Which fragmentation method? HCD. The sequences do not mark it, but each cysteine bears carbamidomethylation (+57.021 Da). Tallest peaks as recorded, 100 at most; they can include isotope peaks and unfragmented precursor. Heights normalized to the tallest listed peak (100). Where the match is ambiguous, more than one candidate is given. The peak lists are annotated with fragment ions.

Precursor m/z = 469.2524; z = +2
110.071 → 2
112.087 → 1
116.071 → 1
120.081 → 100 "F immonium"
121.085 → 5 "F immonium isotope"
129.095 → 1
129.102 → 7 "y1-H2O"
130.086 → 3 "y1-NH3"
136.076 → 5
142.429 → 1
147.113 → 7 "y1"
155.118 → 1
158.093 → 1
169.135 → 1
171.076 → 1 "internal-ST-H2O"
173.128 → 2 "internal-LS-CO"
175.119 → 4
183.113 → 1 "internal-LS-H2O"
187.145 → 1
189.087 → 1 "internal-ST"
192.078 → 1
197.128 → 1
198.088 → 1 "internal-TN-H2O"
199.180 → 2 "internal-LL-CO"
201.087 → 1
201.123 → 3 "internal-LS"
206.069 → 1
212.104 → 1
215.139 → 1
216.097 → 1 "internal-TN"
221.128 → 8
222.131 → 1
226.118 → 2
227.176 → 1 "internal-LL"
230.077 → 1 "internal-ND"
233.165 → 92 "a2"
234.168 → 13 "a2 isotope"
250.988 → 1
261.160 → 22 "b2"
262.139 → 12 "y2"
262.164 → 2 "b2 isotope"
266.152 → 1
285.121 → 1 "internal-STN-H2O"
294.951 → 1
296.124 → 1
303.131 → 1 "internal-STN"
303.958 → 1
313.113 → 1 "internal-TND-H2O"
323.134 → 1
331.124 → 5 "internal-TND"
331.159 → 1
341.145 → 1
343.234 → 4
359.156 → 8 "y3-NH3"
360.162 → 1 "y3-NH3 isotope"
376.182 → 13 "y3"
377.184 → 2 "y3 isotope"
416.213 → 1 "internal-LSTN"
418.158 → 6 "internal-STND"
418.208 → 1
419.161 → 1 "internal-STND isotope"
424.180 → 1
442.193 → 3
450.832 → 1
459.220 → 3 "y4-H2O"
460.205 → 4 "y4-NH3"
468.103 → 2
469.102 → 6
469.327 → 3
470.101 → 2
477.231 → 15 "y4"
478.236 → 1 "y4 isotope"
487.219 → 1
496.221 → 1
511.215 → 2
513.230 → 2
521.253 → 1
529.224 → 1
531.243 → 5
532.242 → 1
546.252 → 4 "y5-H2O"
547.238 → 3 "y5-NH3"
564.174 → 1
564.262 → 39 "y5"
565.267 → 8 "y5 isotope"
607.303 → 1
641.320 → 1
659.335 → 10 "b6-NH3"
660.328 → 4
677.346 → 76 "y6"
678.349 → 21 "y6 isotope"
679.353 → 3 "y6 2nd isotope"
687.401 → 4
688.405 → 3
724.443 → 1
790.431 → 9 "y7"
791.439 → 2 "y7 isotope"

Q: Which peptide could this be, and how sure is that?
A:
1. FLLSTNDK, 99%